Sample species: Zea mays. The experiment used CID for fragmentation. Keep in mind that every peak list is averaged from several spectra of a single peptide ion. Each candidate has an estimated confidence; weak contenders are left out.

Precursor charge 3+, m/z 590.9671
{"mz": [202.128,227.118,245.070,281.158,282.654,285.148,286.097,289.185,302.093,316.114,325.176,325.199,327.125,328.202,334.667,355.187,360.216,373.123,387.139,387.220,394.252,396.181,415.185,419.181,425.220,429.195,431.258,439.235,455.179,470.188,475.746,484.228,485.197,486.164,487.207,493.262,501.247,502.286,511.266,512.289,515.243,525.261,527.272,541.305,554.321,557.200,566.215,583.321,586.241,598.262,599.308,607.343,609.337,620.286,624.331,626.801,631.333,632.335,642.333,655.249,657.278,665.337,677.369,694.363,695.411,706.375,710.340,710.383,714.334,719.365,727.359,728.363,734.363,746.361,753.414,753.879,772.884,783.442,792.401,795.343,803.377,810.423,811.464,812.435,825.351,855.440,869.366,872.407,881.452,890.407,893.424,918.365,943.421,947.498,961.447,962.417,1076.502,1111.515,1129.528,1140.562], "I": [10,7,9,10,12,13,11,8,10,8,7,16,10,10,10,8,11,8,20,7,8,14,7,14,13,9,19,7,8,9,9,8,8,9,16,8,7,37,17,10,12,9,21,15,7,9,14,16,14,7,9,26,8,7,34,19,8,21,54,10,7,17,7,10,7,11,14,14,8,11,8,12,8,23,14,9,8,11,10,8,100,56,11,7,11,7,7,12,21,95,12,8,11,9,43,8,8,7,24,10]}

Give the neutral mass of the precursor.
The value is 1769.879 Da, the product of (m/z − 1.00728) and 3.

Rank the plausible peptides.
#1 DISKPTPAASGDEAAAAAK (99%)

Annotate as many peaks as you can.
803.377,y9
890.407,y10
810.423,b8
642.333,b6
961.447,y11
502.286,y6
624.331,b6-H2O
1129.528,y13
746.361,y8
881.452,b9
387.139,int DEAA
431.258,y5
541.305,b5
285.148,int AAAA
872.407,y10-H2O
728.363,y16++
719.365,y16-H2O++
943.421,y11-H2O
360.216,y4
792.401,b8-H2O
1140.562,b12
302.093,int GDE
245.070,int DE
525.261,int PTPAAS
475.746,b10-H2O++
289.185,y3
316.114,int DEA
631.333,y7
1111.515,y13-H2O

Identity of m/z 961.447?
m/z 961.447 is labelled y11, which refers to the last 11 residues (ASGDEAAAAAK), charge 1+.

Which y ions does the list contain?
y3, y4, y5, y6, y7, y8, y9, y10, y11, y13 and y16.

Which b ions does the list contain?
b5, b6, b8, b9 and b12.